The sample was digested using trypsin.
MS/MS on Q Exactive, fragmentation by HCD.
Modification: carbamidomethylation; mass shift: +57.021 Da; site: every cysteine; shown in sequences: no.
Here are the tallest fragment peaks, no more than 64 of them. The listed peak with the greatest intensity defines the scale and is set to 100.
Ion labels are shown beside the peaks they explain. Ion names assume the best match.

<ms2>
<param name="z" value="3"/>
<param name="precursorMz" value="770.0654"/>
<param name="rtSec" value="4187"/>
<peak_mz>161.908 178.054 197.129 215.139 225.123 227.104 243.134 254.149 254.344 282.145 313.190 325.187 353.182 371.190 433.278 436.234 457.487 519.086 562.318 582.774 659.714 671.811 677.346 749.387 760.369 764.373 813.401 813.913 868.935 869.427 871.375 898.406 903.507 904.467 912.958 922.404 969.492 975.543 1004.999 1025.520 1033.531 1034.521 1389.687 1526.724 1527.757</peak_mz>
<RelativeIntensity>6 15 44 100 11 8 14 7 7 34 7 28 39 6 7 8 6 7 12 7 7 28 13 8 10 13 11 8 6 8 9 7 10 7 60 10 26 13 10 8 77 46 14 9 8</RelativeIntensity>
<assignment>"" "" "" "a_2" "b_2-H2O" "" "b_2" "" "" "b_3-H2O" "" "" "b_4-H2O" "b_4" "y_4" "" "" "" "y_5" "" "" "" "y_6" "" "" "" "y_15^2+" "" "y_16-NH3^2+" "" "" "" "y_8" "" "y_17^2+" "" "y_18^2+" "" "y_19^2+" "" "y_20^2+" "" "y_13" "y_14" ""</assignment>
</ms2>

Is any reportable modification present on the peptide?
None.

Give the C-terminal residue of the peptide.
Lysine, written K.

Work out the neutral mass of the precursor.
It is 2307.174 Da, since (m/z − 1.00728) × 3 gives that value.

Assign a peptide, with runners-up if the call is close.
EIGAIAQVHAENGDLIDESAKK [0.99]

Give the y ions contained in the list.
y4, y5, y6, y8, y13, y14, y15, y17, y18, y19 and y20.

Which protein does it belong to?
dihydropyrimidinase (NEMVEDRAFT_v1g161336, A7RPQ7), residues 184 to 205.